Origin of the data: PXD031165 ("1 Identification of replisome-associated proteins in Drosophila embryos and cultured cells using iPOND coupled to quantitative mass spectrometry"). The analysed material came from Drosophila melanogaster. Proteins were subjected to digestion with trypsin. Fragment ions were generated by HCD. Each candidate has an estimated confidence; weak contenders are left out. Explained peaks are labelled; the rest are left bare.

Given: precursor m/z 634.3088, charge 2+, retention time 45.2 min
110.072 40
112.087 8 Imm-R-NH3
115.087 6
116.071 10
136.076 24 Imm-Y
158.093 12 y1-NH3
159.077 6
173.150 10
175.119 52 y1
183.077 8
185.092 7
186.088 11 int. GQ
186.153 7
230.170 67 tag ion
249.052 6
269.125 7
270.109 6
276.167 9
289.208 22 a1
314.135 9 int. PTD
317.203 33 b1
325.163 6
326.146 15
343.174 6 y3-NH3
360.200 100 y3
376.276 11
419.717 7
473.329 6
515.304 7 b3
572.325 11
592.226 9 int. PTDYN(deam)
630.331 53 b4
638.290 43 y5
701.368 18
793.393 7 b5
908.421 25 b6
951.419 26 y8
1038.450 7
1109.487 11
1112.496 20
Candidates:
#1 (tmt)-SPTDYN(deam)GQR (prob. 99%)
PTMs: a TMT 6/10/11-plex tag on the N-terminus and deamidation on N6
Elemental formula: C50[13C]4H83N14[15N]O20
Precursor error: -1.0 ppm
Intensity explained: 69%
Cleavages seen: 6 of 8
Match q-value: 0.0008
Source protein: Protein disulfide-isomerase A6 homolog (CaBP1, Q9V438)
Position in protein: 110-118
Taxon: Drosophila melanogaster
Observed mass: 1266.603 Da
Order taken from the database: P2-T3, G7-Q8